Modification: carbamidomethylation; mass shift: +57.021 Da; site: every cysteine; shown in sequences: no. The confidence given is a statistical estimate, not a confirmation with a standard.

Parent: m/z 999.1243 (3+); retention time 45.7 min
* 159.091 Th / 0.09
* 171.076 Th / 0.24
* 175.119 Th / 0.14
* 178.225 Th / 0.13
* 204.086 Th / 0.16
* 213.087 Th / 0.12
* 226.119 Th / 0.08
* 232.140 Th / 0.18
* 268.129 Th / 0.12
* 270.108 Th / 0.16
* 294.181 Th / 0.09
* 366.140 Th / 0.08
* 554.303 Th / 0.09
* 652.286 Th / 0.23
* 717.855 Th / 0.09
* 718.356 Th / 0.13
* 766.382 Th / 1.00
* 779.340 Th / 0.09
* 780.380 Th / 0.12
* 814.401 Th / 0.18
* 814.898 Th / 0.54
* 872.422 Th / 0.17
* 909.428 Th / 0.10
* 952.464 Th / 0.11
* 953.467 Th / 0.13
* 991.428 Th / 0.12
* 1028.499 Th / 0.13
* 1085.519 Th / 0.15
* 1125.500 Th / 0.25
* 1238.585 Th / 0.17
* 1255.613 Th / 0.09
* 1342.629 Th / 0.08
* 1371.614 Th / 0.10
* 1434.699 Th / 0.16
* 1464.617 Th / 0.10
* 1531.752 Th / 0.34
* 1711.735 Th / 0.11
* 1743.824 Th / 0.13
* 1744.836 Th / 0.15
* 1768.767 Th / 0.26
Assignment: GFGPDPTFSSCVPDPPVISEEKGPCYR, probability 90%
Precursor error: -0.6 ppm
Intensity explained: 61%
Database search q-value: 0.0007
Source protein: Latent-transforming growth factor beta-binding protein 1 (LTBP1, Q14766)
Organism: Homo sapiens
Precursor neutral mass: 2994.351 Da
Termini: one end was not made by the enzyme
Residues the ladder does not order: G1-V12, P13-D14, P16-V17, S19-E20, G23-Y26
Identified fragments:
* 159.091 Th / 0.09 unknown
* 171.076 Th / 0.24 unknown
* 175.119 Th / 0.14 y1
* 178.225 Th / 0.13 unknown
* 204.086 Th / 0.16 unknown
* 213.087 Th / 0.12 internal PD
* 226.119 Th / 0.08 unknown
* 232.140 Th / 0.18 unknown
* 268.129 Th / 0.12 unknown
* 270.108 Th / 0.16 internal GPD
* 294.181 Th / 0.09 internal PPV
* 366.140 Th / 0.08 unknown
* 554.303 Th / 0.09 unknown
* 652.286 Th / 0.23 y5
* 717.855 Th / 0.09 y12^2
* 718.356 Th / 0.13 y12^2+i
* 766.382 Th / 1.00 y13^2
* 779.340 Th / 0.09 unknown
* 780.380 Th / 0.12 y6
* 814.401 Th / 0.18 unknown
* 814.898 Th / 0.54 y14-18^2
* 872.422 Th / 0.17 y15^2
* 909.428 Th / 0.10 y7
* 952.464 Th / 0.11 unknown
* 953.467 Th / 0.13 unknown
* 991.428 Th / 0.12 unknown
* 1028.499 Th / 0.13 unknown
* 1085.519 Th / 0.15 unknown
* 1125.500 Th / 0.25 y9
* 1238.585 Th / 0.17 y10
* 1255.613 Th / 0.09 unknown
* 1342.629 Th / 0.08 unknown
* 1371.614 Th / 0.10 unknown
* 1434.699 Th / 0.16 y12
* 1464.617 Th / 0.10 b14
* 1531.752 Th / 0.34 y13
* 1711.735 Th / 0.11 unknown
* 1743.824 Th / 0.13 y15
* 1744.836 Th / 0.15 y15+i
* 1768.767 Th / 0.26 unknown

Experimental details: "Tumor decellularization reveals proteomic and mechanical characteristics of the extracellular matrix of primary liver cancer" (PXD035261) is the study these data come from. Sampled organism(s): Homo sapiens. enzyme=trypsin. Instrument: Orbitrap Fusion Lumos, HCD.